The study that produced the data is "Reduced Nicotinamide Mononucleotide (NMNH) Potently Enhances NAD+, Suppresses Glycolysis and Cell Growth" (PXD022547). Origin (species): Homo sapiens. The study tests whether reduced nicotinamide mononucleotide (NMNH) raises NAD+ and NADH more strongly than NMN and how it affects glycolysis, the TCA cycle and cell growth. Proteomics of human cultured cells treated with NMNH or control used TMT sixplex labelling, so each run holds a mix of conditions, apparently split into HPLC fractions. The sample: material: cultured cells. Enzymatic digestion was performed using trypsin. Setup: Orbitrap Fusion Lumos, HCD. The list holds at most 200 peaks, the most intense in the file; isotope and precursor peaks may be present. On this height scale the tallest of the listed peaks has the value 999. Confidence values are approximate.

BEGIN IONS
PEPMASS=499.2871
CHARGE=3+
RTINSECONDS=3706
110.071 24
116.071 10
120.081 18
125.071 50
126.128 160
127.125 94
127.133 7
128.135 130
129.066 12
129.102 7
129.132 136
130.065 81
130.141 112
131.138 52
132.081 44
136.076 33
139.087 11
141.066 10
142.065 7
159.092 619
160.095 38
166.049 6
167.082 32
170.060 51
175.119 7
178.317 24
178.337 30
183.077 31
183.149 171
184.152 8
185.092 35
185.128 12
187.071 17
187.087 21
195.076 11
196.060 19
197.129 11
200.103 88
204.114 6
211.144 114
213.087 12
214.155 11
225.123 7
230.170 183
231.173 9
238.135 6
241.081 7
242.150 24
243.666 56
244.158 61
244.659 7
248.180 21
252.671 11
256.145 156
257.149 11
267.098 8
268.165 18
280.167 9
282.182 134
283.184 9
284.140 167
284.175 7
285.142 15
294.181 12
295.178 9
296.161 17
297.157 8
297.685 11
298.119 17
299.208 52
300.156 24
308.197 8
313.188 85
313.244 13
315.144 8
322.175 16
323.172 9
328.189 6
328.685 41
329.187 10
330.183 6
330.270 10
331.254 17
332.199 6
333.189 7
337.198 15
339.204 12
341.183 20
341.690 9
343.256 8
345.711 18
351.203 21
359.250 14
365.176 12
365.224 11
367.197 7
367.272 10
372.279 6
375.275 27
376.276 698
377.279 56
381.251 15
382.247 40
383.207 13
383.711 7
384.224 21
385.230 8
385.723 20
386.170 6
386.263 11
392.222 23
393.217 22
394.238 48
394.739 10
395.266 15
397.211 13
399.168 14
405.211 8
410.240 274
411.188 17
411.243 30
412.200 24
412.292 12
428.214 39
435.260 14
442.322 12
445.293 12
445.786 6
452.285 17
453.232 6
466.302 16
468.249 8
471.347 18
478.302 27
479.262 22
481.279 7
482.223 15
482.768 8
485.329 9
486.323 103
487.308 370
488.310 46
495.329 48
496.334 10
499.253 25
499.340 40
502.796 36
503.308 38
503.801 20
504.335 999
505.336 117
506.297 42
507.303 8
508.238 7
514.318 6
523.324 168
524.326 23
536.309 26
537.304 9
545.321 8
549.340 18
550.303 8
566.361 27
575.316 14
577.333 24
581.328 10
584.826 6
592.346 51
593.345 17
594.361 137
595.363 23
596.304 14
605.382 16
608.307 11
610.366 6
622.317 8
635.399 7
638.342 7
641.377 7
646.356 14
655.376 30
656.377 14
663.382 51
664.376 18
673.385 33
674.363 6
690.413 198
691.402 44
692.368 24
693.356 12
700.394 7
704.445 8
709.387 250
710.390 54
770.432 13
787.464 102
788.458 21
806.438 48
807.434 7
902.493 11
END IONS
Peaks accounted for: 376.28 y1; 504.34 y2; 252.67 y2(2+); 690.41 y3; 345.71 y3(2+); 787.46 y4; 394.24 y4(2+); 902.49 y5; 211.14 b2; 282.18 b3; 410.24 b4; 523.32 b5; 594.36 b6; 709.39 b7; 806.44 b8; 359.25 y1-17; 486.32 y2-18; 487.31 y2-17; 244.16 y2-17(2+); 673.39 y3-17; 337.20 y3-17(2+); 385.72 y4-17(2+); 393.22 b4-17; 506.30 b5-17; 577.33 b6-17; 692.37 b7-17; 183.15 a2; 382.25 a4; 495.33 a5; 185.09 internal DP-28; 185.13 internal LA; 187.07 internal AD; 200.10 internal AQ; 213.09 internal DP; 214.16 internal QL-28; 242.15 internal QL; 256.15 internal PW-28; 284.14 internal PW; 300.16 internal LAD; 313.19 internal LAQ; 315.14 internal WQ; 384.22 internal AQLA; 397.21 internal LADP; 399.17 internal DPW; 412.20 internal PWQ; 428.21 internal QLAD; 159.09 W immonium; 230.17 cleaved tag; 126.13 reporter ion; 127.13 reporter ion; 127.13 reporter ion; 128.14 reporter ion; 129.13 reporter ion; 130.14 reporter ion; 131.14 reporter ion; 160.10 W immonium isotope; 184.15 a2 isotope; 231.17 cleaved tag isotope; 244.66 y2-17(2+) isotope; 257.15 internal PW-28 isotope; 283.18 b3 isotope; 285.14 internal PW isotope; 377.28 y1 isotope; 385.23 internal AQLA isotope; 394.74 y4(2+) isotope; 411.24 b4 isotope; 488.31 y2-17 isotope; 496.33 a5 isotope; 505.34 y2 isotope; 507.30 b5-17 isotope; 524.33 b5 isotope; 595.36 b6 isotope; 710.39 b7 isotope; 807.43 b8 isotope
Peptide candidates:
1. PLAQLADPWQK[+229.1629] | 99%
Chemical formula: C67[13C]4H111N16[15N]O18
Monoisotopic mass: 1494.8398 Da
Explained intensity: 77%
Cleavages seen: 9 of 10
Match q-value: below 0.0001
Source protein: Ribosomal protein S6 kinase alpha-3 (RPS6KA3, P51812)
Location: 2-12
Protein's organism: Homo sapiens
Precursor neutral mass: 1494.839 Da
Residues whose order the peaks leave open: P1-L2